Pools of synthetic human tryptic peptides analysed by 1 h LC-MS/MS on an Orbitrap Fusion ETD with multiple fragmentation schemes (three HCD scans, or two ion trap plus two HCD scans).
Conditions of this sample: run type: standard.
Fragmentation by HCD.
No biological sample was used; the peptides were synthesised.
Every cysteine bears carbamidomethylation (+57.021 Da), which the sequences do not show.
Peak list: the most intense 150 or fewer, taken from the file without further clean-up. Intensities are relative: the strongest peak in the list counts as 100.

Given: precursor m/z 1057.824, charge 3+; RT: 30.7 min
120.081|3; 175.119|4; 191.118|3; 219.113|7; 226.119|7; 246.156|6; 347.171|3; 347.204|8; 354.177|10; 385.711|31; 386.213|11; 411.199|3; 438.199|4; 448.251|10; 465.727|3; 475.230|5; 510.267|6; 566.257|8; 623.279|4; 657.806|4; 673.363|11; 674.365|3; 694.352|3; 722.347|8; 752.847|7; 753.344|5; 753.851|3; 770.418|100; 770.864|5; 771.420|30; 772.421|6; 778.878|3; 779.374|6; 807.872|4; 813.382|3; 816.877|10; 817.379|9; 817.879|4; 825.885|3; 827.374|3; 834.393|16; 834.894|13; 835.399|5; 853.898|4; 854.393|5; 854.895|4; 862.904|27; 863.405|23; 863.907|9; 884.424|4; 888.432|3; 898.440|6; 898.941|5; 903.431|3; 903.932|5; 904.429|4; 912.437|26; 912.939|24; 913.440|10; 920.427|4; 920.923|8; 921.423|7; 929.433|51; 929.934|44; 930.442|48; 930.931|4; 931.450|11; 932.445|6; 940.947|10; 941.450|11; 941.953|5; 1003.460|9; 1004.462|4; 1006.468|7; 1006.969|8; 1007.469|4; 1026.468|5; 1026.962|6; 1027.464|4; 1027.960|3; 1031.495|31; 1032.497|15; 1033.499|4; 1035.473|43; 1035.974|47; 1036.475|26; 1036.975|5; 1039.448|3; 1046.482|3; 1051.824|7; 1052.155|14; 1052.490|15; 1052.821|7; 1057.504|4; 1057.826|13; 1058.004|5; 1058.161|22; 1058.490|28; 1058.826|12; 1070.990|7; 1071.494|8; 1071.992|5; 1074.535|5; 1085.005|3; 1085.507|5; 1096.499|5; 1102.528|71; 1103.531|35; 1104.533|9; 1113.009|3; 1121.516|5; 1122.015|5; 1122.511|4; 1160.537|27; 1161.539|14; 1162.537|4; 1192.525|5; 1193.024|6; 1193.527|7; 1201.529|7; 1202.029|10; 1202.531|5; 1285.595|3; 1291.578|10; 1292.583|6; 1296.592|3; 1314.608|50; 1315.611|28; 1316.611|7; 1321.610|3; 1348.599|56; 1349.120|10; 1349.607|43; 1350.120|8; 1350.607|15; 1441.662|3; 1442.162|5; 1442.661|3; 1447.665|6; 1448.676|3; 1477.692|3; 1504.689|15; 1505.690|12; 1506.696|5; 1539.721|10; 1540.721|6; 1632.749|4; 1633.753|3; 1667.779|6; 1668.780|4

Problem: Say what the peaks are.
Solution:
175.119 y1 +R
246.156 y2 +A
347.204 y3 +T
448.251 y4 +T
673.363 y6 +PQ
770.418 y7 +P
385.711 y7²⁺
465.727 y8²⁺ +C
1031.495 y9 +T
1160.537 y10 +E
1291.578 y11 +M
1348.599 y12 +G
1447.665 y13 +V
1504.689 y14 +G
752.847 y14²⁺
1632.749 y15 +Q
816.877 y15²⁺
929.433 y17²⁺ +PQ
1035.473 y19²⁺ +PD
1085.005 y20²⁺ +V
1349.120 y25²⁺
1441.662 y27²⁺ +GQ
219.113 b2 +FA
347.171 b4 +AG
475.230 b5 +Q
888.432 b9
1003.460 b10 +D
1102.528 b11 +V
1314.608 b13 +PD
657.806 b13²⁺
1539.721 b15 +PQ
1667.779 b16 +Q
834.393 b16²⁺
862.904 b17²⁺ +G
912.437 b18²⁺ +V
940.947 b19²⁺ +G
1006.468 b20²⁺ +M
1070.990 b21²⁺ +E
1121.516 b22²⁺ +T
1201.529 b23²⁺ +C
807.872 y15-H2O²⁺
920.427 y17-H2O²⁺
920.923 y17-NH3²⁺
1026.468 y19-H2O²⁺
1085.507 b11-NH3
1296.592 b13-H2O
825.885 b16-NH3²⁺
853.898 b17-H2O²⁺
854.393 b17-NH3²⁺
903.431 b18-H2O²⁺
903.932 b18-NH3²⁺
1192.525 b23-H2O²⁺
191.118 a2
1074.535 a11
1051.824 prec-H2O³⁺
1057.826 prec³⁺
226.119 int PQ
354.177 int PQQ
411.199 int PQQG
438.199 int PDPQ
510.267 int PQQGV
566.257 int PDPQQ
623.279 int PDPQQG
120.081 Imm-F
386.213 y7²⁺ M+1
674.365 y6 M+1
753.344 y14²⁺ M+1
753.851 y14²⁺ M+2
771.420 y7 M+1
772.421 y7 M+2
817.379 y15²⁺ M+1
817.879 y15²⁺ M+2
834.894 b16²⁺ M+1
835.399 b16²⁺ M+2
854.895 b17-NH3²⁺ M+1
863.405 b17²⁺ M+1
863.907 b17²⁺ M+2
904.429 b18-NH3²⁺ M+1
912.939 b18²⁺ M+1
913.440 b18²⁺ M+2
921.423 y17-NH3²⁺ M+1
929.934 y17²⁺ M+1
930.442 y17²⁺ M+2
941.450 b19²⁺ M+1
941.953 b19²⁺ M+2
1004.462 b10 M+1
1006.969 b20²⁺ M+1
1007.469 b20²⁺ M+2
1026.962 y19-H2O²⁺ M+1
1027.464 y19-H2O²⁺ M+2
1027.960 y19-H2O²⁺ M+3
1032.497 y9 M+1
1033.499 y9 M+2
1035.974 y19²⁺ M+1
1036.475 y19²⁺ M+2
1036.975 y19²⁺ M+3
1052.155 prec-H2O³⁺ M+1
1052.490 prec-H2O³⁺ M+2
1052.821 prec-H2O³⁺ M+3
1058.161 prec³⁺ M+1
1058.490 prec³⁺ M+2
1058.826 prec³⁺ M+3
1071.494 b21²⁺ M+1
1071.992 b21²⁺ M+2
1103.531 b11 M+1
1104.533 b11 M+2
1122.015 b22²⁺ M+1
1122.511 b22²⁺ M+2
1161.539 y10 M+1
1162.537 y10 M+2
1193.024 b23-H2O²⁺ M+1
1193.527 b23-H2O²⁺ M+2
1202.029 b23²⁺ M+1
1202.531 b23²⁺ M+2
1292.583 y11 M+1
1315.611 b13 M+1
1316.611 b13 M+2
1349.607 y12 M+1
1350.607 y12 M+2
1442.162 y27²⁺ M+1
1442.661 y27²⁺ M+2
1448.676 y13 M+1
1505.690 y14 M+1
1506.696 y14 M+2
1540.721 b15 M+1
1633.753 y15 M+1
1668.780 b16 M+1

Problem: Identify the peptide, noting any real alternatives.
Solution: FAAGQGAERDVPDPQQGVGMETCPPQTTAR (0.99)